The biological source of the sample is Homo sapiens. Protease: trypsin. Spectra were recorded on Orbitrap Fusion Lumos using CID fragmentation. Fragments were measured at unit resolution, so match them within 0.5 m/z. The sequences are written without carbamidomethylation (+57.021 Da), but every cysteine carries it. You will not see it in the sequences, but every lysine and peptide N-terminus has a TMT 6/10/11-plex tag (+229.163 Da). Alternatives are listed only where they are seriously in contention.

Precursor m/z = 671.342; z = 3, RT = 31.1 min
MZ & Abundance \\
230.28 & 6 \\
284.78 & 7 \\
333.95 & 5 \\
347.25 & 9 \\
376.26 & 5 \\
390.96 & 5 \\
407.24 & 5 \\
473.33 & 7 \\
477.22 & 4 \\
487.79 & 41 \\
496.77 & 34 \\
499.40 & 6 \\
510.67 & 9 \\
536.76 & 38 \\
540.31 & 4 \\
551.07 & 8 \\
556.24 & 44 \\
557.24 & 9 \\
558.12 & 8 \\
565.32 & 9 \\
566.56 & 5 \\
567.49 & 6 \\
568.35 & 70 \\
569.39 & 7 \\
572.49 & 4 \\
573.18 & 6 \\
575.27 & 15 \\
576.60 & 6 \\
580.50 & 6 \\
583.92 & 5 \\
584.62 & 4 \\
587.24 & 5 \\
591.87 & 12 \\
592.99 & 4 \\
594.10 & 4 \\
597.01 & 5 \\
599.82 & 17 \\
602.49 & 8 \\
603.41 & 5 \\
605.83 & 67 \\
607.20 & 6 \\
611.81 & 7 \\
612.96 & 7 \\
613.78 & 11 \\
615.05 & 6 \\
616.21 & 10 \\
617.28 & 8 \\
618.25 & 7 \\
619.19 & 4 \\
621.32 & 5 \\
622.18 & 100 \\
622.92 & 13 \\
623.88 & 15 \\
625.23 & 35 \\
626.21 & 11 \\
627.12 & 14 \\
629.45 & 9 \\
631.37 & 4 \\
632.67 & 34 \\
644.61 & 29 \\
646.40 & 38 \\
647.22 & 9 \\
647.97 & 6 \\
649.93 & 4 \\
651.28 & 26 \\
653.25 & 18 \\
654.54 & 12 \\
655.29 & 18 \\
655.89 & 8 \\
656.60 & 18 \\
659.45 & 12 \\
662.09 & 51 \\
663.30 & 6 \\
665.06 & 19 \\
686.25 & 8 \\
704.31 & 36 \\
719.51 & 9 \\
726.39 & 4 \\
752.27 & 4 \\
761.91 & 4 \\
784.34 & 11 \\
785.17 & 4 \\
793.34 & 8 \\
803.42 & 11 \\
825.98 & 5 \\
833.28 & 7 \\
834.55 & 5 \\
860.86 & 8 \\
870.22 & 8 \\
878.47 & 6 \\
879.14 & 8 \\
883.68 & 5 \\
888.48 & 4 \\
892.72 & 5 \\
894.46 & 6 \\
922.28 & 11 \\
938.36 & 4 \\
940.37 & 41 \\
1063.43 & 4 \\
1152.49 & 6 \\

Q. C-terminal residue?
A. Arginine, R.

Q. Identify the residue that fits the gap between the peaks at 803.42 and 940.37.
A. gap=136.95; residue=histidine (H); residue mass=137.06

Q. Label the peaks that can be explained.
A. b3-H3PO4^2 (284.78); y3 (347.25); b7-H3PO4^2 (487.79); b2 (499.40); b7^2 (536.76); b8-H3PO4^2 or b12^3 (556.24); b3-H3PO4 (568.35); b3-H3PO4+i (569.39); y5 (575.27); y11^2 (625.23); b9^2 (655.29); y6-H2O (686.25); y6 (704.31); b10^2 (719.51); b12-H3PO4^2 (784.34); y7 (803.42); y8 (940.37); y10 (1152.49)

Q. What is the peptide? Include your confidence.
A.
1) IRS[Phospho]PPPDHVEVETAR 99%

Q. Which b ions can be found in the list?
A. b2, b7, b9 and b10.

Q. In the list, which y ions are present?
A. y3, y5, y6, y7, y8, y10 and y11.

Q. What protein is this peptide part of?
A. 5'-3' DNA helicase ZGRF1 (ZGRF1, Q86YA3), residues 791 to 805.

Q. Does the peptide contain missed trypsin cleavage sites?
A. 1, C-terminal to R2.